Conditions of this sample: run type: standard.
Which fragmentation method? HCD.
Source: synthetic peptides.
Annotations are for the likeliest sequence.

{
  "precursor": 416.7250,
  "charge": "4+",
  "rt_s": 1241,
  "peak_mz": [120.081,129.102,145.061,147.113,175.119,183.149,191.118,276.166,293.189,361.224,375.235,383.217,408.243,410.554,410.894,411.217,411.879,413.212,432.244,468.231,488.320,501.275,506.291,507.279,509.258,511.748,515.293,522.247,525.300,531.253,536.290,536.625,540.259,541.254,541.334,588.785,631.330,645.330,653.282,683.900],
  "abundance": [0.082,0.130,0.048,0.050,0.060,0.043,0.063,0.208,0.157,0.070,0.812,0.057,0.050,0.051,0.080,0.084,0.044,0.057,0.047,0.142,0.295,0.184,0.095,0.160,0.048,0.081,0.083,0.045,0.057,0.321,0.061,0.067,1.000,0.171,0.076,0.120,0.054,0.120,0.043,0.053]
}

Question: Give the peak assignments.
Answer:
175.119 y1
276.166 y2
375.235 y3
488.320 y4
293.189 y5^2
507.279 y14^3
536.290 y15^3
145.061 b2
511.748 b10^2
540.259 b11^2
588.785 b12^2
645.330 b13^2
361.224 y7-H2O^2
531.253 b11-H2O^2
536.625 y15^3 M+1

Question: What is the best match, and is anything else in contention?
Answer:
- GSEEHLKSGPGPIVTR, high, 99%

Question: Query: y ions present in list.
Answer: y1, y2, y3, y4, y5, y14 and y15.

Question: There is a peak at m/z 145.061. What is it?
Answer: mz=145.061; ion=b2; description=the first 2 residues (GS), charge 1+

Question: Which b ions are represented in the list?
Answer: b2, b10, b11, b12 and b13.